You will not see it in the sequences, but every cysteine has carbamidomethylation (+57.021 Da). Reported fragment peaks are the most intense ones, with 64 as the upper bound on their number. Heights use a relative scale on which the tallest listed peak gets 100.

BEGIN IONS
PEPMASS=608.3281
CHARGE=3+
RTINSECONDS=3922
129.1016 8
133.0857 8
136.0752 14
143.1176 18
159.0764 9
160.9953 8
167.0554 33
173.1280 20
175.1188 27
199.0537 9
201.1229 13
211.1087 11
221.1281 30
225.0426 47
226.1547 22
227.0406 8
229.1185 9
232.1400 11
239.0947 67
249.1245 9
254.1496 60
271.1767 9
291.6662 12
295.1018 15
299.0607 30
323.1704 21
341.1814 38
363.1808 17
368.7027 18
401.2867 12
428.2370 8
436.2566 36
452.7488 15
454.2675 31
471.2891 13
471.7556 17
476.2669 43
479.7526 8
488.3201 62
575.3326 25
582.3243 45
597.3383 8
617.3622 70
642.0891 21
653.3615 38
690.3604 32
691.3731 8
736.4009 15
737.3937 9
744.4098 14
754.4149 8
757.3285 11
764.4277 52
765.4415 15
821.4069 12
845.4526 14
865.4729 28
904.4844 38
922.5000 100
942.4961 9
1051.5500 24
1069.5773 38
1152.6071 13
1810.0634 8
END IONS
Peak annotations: [(175.1188, "y(1) +R"), (401.2867, "y(3) +IL"), (488.3201, "y(4) +S"), (617.3622, "y(5) +E"), (764.4277, "y(6) +F"), (865.4729, "y(7) +T"), (922.5000, "y(8) +G"), (254.1496, "b(2) +[+26.0157]-VQ"), (341.1814, "b(3) +S"), (454.2675, "b(4) +L"), (582.3243, "b(5) +Q"), (653.3615, "b(6) +A"), (754.4149, "b(7) +T"), (271.1767, "y(2)-17"), (471.2891, "y(4)-17"), (904.4844, "y(8)-18"), (452.7488, "y(8)-18^2+"), (1051.5500, "y(9)-18"), (1152.6071, "y(10)-18"), (323.1704, "b(3)-18"), (436.2566, "b(4)-18"), (736.4009, "b(7)-18"), (226.1547, "a(2)"), (159.0764, "internal GT"), (173.1280, "internal SL-28"), (201.1229, "internal SL"), (221.1281, "internal TF-28"), (249.1245, "internal TF")]
Likeliest peptide: [+26.0157]-VQSLQATFGTFESILR (fairly confident, 90%)
Mods: an acetaldehyde adduct on the N-terminus
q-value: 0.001
Neutral mass: 1821.962 Da

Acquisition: Origin (species): Canis lupus lupus. Conditions of this sample: material: periodontal ligament stem cells. Proteins were proteolysed with trypsin. Analysis was carried out on Q Exactive.